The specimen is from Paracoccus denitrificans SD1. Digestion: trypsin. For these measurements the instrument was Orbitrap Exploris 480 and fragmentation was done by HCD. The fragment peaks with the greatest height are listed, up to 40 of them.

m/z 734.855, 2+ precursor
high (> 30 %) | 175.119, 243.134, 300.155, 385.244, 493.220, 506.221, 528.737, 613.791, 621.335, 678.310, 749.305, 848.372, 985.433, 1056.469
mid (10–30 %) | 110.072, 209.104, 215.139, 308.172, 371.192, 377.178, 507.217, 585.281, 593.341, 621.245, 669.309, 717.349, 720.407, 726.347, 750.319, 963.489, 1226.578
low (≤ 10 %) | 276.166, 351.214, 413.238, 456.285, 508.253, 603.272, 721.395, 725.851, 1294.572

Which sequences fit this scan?
1) IEGIAHVQDESDR, confident

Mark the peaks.
m/z 110.072: H immonium
m/z 175.119: y1
m/z 209.104: int. AH
m/z 215.139: a2
m/z 243.134: b2
m/z 300.155: b3
m/z 308.172: int. AHV
m/z 371.192: int. EGIA
m/z 377.178: y3
m/z 385.244: a4
m/z 413.238: b4
m/z 493.220: y8++
m/z 506.221: y4
m/z 528.737: y9++
m/z 585.281: y10++
m/z 593.341: a6
m/z 613.791: y11++
m/z 621.245: y5
m/z 621.335: b6
m/z 669.309: y12-H2O++
m/z 678.310: y12++
m/z 720.407: b7
m/z 725.851: prec-H2O++
m/z 726.347: prec-NH3++
m/z 749.305: y6
m/z 848.372: y7
m/z 963.489: b9
m/z 985.433: y8
m/z 1056.469: y9
m/z 1226.578: y11

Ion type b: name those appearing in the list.
b2, b3, b4, b6, b7 and b9.

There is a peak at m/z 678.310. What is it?
The peak at m/z 678.310 is assigned to y12++, which represents the last 12 residues (EGIAHVQDESDR), charge 2+.